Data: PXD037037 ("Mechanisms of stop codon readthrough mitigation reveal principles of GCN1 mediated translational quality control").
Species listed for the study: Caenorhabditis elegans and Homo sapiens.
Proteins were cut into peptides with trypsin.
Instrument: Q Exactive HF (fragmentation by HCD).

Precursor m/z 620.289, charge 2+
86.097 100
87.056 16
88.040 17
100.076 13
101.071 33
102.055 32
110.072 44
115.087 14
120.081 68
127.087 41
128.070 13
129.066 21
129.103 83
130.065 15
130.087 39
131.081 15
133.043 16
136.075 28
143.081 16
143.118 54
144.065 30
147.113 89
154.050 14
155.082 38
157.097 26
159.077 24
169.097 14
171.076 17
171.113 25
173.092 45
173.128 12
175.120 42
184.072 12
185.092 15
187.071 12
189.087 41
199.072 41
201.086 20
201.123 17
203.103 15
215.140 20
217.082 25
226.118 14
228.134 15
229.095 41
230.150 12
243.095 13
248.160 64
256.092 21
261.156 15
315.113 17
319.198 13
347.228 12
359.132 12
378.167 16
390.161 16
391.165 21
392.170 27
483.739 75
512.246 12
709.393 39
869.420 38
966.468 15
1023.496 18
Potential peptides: {"DTGPC[Carbamidomethyl]TNFVTK": 0.99}
Elemental formula: C52H82N14O19S; Theoretical neutral mass: 1238.5601 Da; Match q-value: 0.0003; Measured neutral mass: 1238.563 Da; Order not shown by the fragments: D1-T2, T6-F8
Peak identities: y_1+ = 147.113, y_2+ = 248.160, y_3+ = 347.228, y_6+ = 709.393, y_7+ = 869.420, y_8+ = 966.468, y_8++ = 483.739, y_9+ = 1023.496, y_9++ = 512.246, b_2+ = 217.082, y_1-H2O+ = 129.103, y_1-NH3+ = 130.087, y_2-H2O+ = 230.150, b_2-H2O+ = 199.072, b_3-H2O+ = 256.092, a_1+ = 88.040, a_2+ = 189.087, internal-GPC[Carbamidomethyl] = 315.113, immonium N = 87.056, immonium F = 120.081, immonium C(cam) = 133.043